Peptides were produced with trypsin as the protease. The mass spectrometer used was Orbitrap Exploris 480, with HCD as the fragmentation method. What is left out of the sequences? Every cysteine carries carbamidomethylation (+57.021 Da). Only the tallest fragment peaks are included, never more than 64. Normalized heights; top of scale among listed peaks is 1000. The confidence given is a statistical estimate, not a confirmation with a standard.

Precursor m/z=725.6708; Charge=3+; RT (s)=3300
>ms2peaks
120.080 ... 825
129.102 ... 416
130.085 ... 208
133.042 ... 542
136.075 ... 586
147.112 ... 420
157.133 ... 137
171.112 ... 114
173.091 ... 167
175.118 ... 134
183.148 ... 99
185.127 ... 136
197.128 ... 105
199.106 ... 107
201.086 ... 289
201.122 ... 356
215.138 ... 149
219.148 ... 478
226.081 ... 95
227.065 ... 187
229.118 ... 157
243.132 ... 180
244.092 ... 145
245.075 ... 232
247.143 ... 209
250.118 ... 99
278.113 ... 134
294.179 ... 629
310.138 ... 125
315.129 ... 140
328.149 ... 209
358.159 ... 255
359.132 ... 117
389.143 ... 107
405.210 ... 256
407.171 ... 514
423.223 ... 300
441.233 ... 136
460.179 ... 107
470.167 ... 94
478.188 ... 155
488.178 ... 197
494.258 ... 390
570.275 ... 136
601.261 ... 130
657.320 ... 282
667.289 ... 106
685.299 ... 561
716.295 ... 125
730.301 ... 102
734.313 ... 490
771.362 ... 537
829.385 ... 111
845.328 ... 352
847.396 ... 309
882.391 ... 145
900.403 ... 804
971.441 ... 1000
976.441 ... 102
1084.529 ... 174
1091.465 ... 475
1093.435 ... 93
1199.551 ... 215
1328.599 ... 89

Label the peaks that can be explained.
| m/z | ion |
|---|---|
| 971.441 | y8 |
| 120.080 | immonium F |
| 900.403 | y7 |
| 294.179 | y2 |
| 136.075 | immonium Y |
| 685.299 | internal PTELED |
| 133.042 | immonium C(cam) |
| 771.362 | y6 |
| 407.171 | b3 |
| 734.313 | b6 |
| 219.148 | a2 |
| 1091.465 | b9 |
| 147.112 | y1 |
| 129.102 | y1-H2O |
| 494.258 | y4 |
| 201.122 | internal DL-CO |
| 847.396 | b7 |
| 423.223 | y3 |
| 201.086 | internal AE |
| 657.320 | y5 |
| 405.210 | y3-H2O |
| 358.159 | internal LED |
| 245.075 | internal ED |
| 1199.551 | y10 |
| 328.149 | internal PTE |
| 247.143 | b2 |
| 130.085 | y1-NH3 |
| 488.178 | internal CPTE |
| 227.065 | internal ED-H2O |
| 243.132 | internal EL |
| 1084.529 | y9 |
| 173.091 | internal AE-CO |
| 229.118 | internal DL |
| 478.188 | internal AENY |
| 215.138 | internal EL-CO |
| 244.092 | internal EN |
| 882.391 | y7-H2O |
| 315.129 | internal AEN |
| 157.133 | internal LA-CO |
| 441.233 | internal PTEL |
| 185.127 | internal LA |
| 570.275 | internal PTELE |
| 278.113 | internal NY |
| 310.138 | internal PTE-H2O |
| 171.112 | internal PT-CO |
| 829.385 | b7-H2O |
| 199.106 | internal PT |
| 976.441 | b8 |
| 250.118 | internal NY-CO |
| 226.081 | internal EN-H2O |
| 1328.599 | y11 |

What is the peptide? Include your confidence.
#1 FVCPTELEDLAENYAEFK: 99%

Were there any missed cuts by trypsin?
No missed sites.

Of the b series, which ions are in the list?
b2, b3, b6, b7, b8 and b9.

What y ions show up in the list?
y1, y2, y3, y4, y5, y6, y7, y8, y9, y10 and y11.